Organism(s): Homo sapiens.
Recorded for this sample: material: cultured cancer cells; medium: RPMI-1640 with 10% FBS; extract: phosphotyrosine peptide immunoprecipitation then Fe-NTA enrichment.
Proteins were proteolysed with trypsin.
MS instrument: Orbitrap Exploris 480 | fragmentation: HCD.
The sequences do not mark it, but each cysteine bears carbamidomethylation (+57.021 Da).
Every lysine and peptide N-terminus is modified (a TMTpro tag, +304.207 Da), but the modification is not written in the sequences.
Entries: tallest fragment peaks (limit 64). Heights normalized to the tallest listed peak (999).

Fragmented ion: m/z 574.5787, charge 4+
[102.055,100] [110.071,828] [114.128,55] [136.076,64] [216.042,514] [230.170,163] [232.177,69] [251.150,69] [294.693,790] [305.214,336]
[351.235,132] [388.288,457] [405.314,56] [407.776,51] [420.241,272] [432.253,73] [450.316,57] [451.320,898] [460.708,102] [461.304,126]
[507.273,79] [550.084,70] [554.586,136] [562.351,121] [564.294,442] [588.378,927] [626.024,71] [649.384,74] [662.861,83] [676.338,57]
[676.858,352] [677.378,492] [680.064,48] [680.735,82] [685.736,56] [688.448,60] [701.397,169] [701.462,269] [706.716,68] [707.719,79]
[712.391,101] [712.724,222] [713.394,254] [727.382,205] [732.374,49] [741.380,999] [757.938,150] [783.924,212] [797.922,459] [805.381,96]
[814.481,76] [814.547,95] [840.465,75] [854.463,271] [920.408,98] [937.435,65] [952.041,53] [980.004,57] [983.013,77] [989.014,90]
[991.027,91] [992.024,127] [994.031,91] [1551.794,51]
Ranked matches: {"DSGLY[Phospho]KELLHK": "99%"}
Chemical formula: C83[13C]21H171N18[15N]6O30P
Monoisotopic mass: 2294.2857 Da
Precursor error: -0.0 ppm
Organism: Homo sapiens
Observed mass: 2294.286 Da
Peak annotations:
* 741.380 = b7^2
* 588.378 = y2
* 451.320 = y1
* 110.071 = Imm-H
* 294.693 = y2^2
* 216.042 = Imm-Y(ph)
* 677.378 = b4
* 797.922 = b8^2
* 564.294 = b3
* 676.858 = b6^2
* 305.214 = cleaved tag
* 420.241 = b1
* 854.463 = b9^2
* 701.462 = y3
* 351.235 = y3^2
* 562.351 = internal KE
* 102.055 = Imm-E
* 920.408 = b5
* 805.381 = internal Y[Phospho]KE
* 814.547 = y4
* 507.273 = b2
* 649.384 = a4
* 626.024 = y10^3
* 550.084 = p-98^4
* 251.150 = internal LH
* 136.076 = Imm-Y
* 688.448 = y6^2
* 676.338 = internal Y[Phospho]K
* 407.776 = y4^2
* 732.374 = b7-18^2